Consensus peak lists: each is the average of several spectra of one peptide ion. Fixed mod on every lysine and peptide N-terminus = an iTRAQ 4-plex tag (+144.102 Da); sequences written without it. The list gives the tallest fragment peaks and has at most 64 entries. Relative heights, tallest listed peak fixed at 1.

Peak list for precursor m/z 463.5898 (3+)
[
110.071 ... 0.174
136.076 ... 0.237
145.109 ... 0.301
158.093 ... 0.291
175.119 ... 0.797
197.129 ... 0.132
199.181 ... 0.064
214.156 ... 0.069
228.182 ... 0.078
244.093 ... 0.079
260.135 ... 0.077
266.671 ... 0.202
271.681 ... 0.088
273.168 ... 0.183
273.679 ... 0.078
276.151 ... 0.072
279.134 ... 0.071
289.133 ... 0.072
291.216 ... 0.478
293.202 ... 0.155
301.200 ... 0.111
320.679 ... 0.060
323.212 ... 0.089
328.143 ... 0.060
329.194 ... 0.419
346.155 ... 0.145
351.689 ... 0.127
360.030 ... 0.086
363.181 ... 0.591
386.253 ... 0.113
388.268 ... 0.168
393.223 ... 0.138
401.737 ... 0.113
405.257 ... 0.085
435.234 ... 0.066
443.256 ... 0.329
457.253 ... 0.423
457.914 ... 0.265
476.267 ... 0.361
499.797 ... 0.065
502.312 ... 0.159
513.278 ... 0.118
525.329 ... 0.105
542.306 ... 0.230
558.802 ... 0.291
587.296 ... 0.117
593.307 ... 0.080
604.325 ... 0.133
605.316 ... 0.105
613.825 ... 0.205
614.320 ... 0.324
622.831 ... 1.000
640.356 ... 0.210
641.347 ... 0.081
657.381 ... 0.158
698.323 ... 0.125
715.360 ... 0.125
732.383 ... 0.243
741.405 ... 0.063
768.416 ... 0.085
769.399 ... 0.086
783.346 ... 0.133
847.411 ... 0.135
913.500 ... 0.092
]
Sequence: QLRDQQIGMR
Assignment confidence: firm, 99%
Modifications: only the fixed ones
Share of listed intensity explained: 53%
Order taken from the database: none
Peak labels: 145.109 (intact tag) | 158.093 (y1-NH3) | 175.119 (y1) | 244.093 (int DQ) | 271.681 (b3^2) | 273.168 (b1) | 289.133 (y2-NH3) | 320.679 (b4-NH3^2) | 329.194 (b4^2) | 346.155 (y3-NH3) | 363.181 (y3) | 386.253 (b2) | 393.223 (b5^2) | 457.253 (b6^2) | 457.914 (parent-NH3^3) | 476.267 (y4) | 513.278 (int LRDQ) | 525.329 (b3-NH3) | 542.306 (b8^2) | 558.802 (y9^2) | 587.296 (y5-NH3) | 604.325 (y5) | 640.356 (b4-NH3) | 657.381 (b4) | 715.360 (y6-NH3) | 732.383 (y6) | 768.416 (b5-NH3) | 847.411 (y7) | 913.500 (b6)

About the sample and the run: The sample comes from Plasmodium falciparum. Precursors were fragmented using HCD.